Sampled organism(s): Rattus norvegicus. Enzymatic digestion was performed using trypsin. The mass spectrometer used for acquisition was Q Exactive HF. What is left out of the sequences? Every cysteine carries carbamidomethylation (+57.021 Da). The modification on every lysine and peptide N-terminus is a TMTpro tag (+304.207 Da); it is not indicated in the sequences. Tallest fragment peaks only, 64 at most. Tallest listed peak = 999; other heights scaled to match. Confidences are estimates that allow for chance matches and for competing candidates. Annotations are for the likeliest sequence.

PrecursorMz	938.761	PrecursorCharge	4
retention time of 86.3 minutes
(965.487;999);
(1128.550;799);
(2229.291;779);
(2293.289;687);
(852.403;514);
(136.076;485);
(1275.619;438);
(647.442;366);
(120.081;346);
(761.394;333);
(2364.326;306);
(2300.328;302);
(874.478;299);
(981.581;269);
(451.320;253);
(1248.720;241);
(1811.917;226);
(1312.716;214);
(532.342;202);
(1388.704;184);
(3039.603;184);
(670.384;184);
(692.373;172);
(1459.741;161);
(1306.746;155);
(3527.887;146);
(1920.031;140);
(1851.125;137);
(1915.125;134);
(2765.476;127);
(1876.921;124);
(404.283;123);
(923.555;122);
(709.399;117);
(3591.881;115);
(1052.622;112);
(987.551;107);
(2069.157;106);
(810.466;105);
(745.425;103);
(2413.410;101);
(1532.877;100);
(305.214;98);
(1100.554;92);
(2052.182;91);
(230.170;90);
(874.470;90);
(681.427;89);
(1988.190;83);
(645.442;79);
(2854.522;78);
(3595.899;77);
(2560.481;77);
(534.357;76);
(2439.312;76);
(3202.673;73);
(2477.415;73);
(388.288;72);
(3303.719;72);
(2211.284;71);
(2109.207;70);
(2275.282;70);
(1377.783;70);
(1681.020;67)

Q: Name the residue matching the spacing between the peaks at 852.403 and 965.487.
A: The distance between the peaks is 113.084, which fits the residue mass of leucine or isoleucine (L/I), 113.084.

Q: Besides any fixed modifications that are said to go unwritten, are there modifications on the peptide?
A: Yes, the peptide is modified: oxidation on M23.

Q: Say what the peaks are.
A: 451.32 y_1 +K | 745.43 y_3 +FM(+15.99) | 874.47 y_4 +E | 987.55 y_5 +I | 1312.72 y_8 +PLD | 1915.13 y_11 +GLK | 2052.18 y_12 +H | 2109.21 y_13 +G | 2293.29 y_15 +PS | 2364.33 y_16 +A | 2477.42 y_17 +I | 404.28 b_1 +V | 532.34 b_2 +Q | 692.37 b_3 +C | 852.40 b_4 +C | 965.49 b_5 +L | 1128.55 b_6 +Y | 1275.62 b_7 +F | 1388.70 b_8 +I | 1459.74 b_9 +A | 2765.48 b_19 | 534.36 y_2-CH4SO | 681.43 y_3-CH4SO | 810.47 y_4-CH4SO | 923.56 y_5-CH4SO | 1248.72 y_8-CH4SO | 1681.02 y_9-CH4SO | 1851.13 y_11-CH4SO | 1988.19 y_12-CH4SO | 2229.29 y_15-CH4SO | 2275.28 y_15-H2O | 2300.33 y_16-CH4SO | 2413.41 y_17-CH4SO | 2560.48 y_18-CH4SO | 3202.67 y_22-H2O | 1876.92 b_14-H2O | 1100.55 a_6 | 120.08 immonium F | 136.08 immonium Y | 305.21 tag ion

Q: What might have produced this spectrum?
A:
#1 VQCCLYFIAPSGHGLKPLDIEFM(+15.99)K [confident, 99%]